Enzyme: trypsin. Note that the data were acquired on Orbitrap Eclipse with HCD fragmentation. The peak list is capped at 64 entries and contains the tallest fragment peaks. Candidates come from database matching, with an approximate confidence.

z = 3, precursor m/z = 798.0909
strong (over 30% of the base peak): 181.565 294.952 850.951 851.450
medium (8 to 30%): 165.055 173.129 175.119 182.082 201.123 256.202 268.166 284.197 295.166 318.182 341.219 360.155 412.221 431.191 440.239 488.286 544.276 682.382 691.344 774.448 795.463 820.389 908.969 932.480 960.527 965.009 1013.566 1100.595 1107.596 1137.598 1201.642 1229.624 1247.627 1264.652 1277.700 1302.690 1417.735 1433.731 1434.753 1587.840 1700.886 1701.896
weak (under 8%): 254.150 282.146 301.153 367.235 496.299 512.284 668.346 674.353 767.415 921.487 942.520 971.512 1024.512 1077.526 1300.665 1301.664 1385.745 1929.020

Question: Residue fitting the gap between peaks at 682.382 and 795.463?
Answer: Gap: 113.081 | Match: leucine or isoleucine (L/I) | Residue mass: 113.084

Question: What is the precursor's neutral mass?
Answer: The expression (m/z − 1.00728) × 3 evaluates to 2391.251 Da.

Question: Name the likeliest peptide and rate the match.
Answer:
* VTGGTLYPGLMTTSAFIWHALR: 0.99

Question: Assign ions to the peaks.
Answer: y1 = 175.119, y4 = 496.299, y5 = 682.382, y6 = 795.463, y7 = 942.520, y8 = 1013.566, y9 = 1100.595, y10 = 1201.642, y11 = 1302.690, y12 = 1433.731, y15 = 1700.886, y15^2 = 850.951, y16^2 = 932.480, b2 = 201.123, b7-H2O = 674.353, a2 = 173.129, PGL internal = 268.166, y15^2 13C = 851.450, y15 13C = 1701.896